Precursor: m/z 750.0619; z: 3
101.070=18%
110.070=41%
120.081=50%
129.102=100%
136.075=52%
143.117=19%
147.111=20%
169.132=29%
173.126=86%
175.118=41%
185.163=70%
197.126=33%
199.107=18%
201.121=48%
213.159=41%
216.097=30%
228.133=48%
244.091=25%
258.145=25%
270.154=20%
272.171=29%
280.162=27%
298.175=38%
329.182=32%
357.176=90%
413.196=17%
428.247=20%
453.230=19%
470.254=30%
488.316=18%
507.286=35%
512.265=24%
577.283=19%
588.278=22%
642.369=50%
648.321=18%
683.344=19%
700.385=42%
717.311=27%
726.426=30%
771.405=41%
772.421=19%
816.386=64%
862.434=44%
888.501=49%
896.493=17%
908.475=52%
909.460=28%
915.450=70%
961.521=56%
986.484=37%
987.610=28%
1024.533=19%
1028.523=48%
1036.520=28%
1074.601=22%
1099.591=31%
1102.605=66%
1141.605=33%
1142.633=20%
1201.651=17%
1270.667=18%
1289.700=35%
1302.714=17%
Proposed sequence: SLGAEKDGLDIIQHEWALPR (99%)
Modified residues: none
Formula: C100H158N28O31
Error: -0.4 ppm
Explained intensity: 27%
Bond coverage: 10 of 19
Source protein: ER membrane protein complex subunit 3 (At4g12590, Q9SU27)
Species: Arabidopsis thaliana
Order not fixed by the main ion series: S1-L2, E5-D10, W16-L18
Fragment matches:
101.070=18% <immonium Q>
110.070=41% <immonium H>
120.081=50% <none>
129.102=100% <none>
136.075=52% <none>
143.117=19% <none>
147.111=20% <none>
169.132=29% <none>
173.126=86% <a2+>
175.118=41% <y1+>
185.163=70% <none>
197.126=33% <none>
199.107=18% <none>
201.121=48% <b2+>
213.159=41% <none>
216.097=30% <none>
228.133=48% <none>
244.091=25% <none>
258.145=25% <b3+>
270.154=20% <none>
272.171=29% <y2+>
280.162=27% <none>
298.175=38% <none>
329.182=32% <b4+>
357.176=90% <none>
413.196=17% <none>
428.247=20% <none>
453.230=19% <none>
470.254=30% <none>
488.316=18% <none>
507.286=35% <none>
512.265=24% <none>
577.283=19% <none>
588.278=22% <none>
642.369=50% <y5+>
648.321=18% <none>
683.344=19% <b7-H2O+>
700.385=42% <none>
717.311=27% <none>
726.426=30% <none>
771.405=41% <y6+>
772.421=19% <none>
816.386=64% <none>
862.434=44% <none>
888.501=49% <none>
896.493=17% <none>
908.475=52% <y7+>
909.460=28% <none>
915.450=70% <none>
961.521=56% <none>
986.484=37% <b10+>
987.610=28% <none>
1024.533=19% <y18++>
1028.523=48% <b19-H2O++>
1036.520=28% <y8+>
1074.601=22% <none>
1099.591=31% <none>
1102.605=66% <none>
1141.605=33% <none>
1142.633=20% <none>
1201.651=17% <none>
1270.667=18% <none>
1289.700=35% <none>
1302.714=17% <none>

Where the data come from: The analysed material came from Arabidopsis thaliana. The study asks how heat stress changes the nuclear proteome of Arabidopsis seedlings. Nuclei were isolated from 15-day-old Col-0 seedlings at 22 °C, after 37 °C for 4 h or 24 h, and after 24 h recovery at 22 °C, with three biological replicates each, and analysed by label-free quantification. Recorded for this sample: strain: Col-0; material: seedling nuclei; time: 15-day-old seedlings; medium: MS medium with 1% sucrose; extract: nuclear protein extract. Digest: trypsin. Tandem mass spectra were obtained on Q Exactive Plus.